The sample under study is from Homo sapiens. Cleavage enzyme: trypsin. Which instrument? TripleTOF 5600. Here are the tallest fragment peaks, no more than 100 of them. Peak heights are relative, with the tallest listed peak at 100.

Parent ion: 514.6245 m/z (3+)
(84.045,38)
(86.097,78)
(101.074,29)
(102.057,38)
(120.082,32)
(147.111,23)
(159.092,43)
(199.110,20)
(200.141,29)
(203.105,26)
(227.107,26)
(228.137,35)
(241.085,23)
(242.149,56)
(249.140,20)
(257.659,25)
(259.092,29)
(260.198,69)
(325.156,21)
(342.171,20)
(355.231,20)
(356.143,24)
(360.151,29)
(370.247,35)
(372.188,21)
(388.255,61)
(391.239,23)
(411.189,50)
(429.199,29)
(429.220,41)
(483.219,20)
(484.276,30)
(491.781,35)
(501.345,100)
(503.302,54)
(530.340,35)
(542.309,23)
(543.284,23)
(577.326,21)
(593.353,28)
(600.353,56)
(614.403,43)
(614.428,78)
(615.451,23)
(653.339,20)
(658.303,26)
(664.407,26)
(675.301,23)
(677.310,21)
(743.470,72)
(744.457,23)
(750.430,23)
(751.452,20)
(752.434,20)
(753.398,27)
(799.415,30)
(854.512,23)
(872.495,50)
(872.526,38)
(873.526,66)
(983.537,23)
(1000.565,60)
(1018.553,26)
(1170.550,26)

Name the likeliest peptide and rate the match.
{"NINSLQEELLQLK": 0.99}

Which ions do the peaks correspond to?
147.111 → y1
260.198 → y2
388.255 → y3
501.345 → y4
614.428 → y5
743.470 → y6
872.495 → y7
1000.565 → y8
228.137 → b2
342.171 → b3
370.247 → y3-H2O
854.512 → y7-H2O
983.537 → y8-NH3
491.781 → y8-H2O 2+
325.156 → b3-NH3
200.141 → a2
484.276 → ELLQ internal
84.045 → Imm-E-H2O
86.097 → Imm-L/I

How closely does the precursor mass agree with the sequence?
The theoretical value, m/z 514.6226, yields a relative error of +3.6 ppm.

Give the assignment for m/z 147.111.
What appears at m/z 147.111 is y1, namely the last residue (K), charge 1+.

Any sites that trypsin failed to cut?
Missed cleavages: none.